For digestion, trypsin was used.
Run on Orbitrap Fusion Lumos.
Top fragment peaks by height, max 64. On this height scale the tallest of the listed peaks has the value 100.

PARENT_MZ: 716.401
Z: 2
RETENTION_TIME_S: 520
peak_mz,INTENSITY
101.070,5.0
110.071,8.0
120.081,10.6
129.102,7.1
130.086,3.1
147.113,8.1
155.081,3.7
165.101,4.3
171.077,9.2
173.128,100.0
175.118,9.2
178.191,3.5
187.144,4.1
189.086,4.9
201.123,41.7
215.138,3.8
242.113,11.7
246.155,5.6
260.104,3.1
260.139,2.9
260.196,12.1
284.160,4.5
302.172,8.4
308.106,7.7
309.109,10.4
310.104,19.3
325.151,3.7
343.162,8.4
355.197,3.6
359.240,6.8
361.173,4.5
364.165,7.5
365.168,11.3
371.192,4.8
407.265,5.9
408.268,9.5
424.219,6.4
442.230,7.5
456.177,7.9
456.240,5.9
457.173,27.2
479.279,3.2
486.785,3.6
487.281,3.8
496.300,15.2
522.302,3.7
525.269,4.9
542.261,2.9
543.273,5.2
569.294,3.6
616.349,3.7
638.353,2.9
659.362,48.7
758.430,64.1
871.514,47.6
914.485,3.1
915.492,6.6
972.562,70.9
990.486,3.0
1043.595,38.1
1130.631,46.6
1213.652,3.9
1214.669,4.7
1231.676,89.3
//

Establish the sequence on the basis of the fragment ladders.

In neutral form, the 2+ precursor at m/z 716.401 has a mass of 1430.787 Da.

y ladder (C-terminus first), start = water + proton (19.018):
y1 175.118: +156.100 = R
y2 246.155: +71.037 = A
y3 359.240: +113.085 = L/I
y4 496.300: +137.060 = H
y5 659.362: +163.062 = Y
y6 758.430: +99.068 = V
y7 871.514: +113.084 = L/I
y8 972.562: +101.048 = T
y9 1043.595: +71.033 = A
y10 1130.631: +87.036 = S
y11 1231.676: +101.045 = T
Gap from the last y ion to MH+: 200.12 = a gap that may be L/I + S, or T + V (this step gives no order)

Reading from the N-terminal end, the b series starts at a proton (1.007):
b2 201.123: +200.116 = a gap that may be L/I + S, or T + V (this step gives no order)
b3 302.172: +101.049 = T

Combined: <200.116>TSATLVYHLAR. These steps give only the mass of each gap. Mass does not tell L from I, so L stands for either.

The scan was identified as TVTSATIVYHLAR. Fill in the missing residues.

200.116: TV, 200.116 by calculation
Peptide mass: 1430.788 Da (calculated).

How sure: 99%
Peaks accounted for: 175.118 = y1, 246.155 = y2, 359.240 = y3, 496.300 = y4, 659.362 = y5, 758.430 = y6, 871.514 = y7, 972.562 = y8, 486.785 = y8^2+, 1043.595 = y9, 522.302 = y9^2+, 1130.631 = y10, 1231.676 = y11, 616.349 = y11^2+, 201.123 = b2, 302.172 = b3, 284.160 = b3-18, 371.192 = b4-18, 442.230 = b5-18, 543.273 = b6-18, 173.128 = a2, 171.077 = int TS-18, 187.144 = int TI-28, 189.086 = int TS, 215.138 = int TI, 361.173 = int TSAT, 110.071 = immonium H